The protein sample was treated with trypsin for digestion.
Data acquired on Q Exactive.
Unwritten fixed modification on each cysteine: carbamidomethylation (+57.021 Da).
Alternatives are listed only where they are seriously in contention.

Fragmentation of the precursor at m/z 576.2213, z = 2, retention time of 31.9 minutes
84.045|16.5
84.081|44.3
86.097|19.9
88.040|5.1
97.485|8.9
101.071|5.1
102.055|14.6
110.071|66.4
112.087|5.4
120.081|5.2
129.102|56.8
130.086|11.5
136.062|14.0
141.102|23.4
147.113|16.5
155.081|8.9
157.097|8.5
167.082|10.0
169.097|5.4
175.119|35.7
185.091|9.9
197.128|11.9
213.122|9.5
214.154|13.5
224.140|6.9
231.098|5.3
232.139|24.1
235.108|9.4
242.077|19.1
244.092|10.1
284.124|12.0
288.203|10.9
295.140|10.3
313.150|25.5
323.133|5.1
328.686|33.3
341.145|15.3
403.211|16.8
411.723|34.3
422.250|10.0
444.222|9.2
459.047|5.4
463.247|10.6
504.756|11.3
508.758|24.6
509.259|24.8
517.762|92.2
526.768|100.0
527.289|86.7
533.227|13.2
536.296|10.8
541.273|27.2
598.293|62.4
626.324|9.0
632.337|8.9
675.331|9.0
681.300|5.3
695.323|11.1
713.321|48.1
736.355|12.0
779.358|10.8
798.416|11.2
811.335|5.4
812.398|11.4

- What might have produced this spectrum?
  1. GDS[Phospho]VDGPPDGR (confident, 99%)

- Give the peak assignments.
  88.040: Imm-D | 112.087: Imm-R-NH3 | 175.119: y_1 | 232.139: y_2 | 242.077: b_3-H3PO4 | 341.145: b_4-H3PO4 | 444.222: y_4 | 541.273: y_5 | 598.293: y_6 | 713.321: y_7 | 812.398: y_8

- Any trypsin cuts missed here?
  Zero.

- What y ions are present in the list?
  y1, y2, y4, y5, y6, y7 and y8.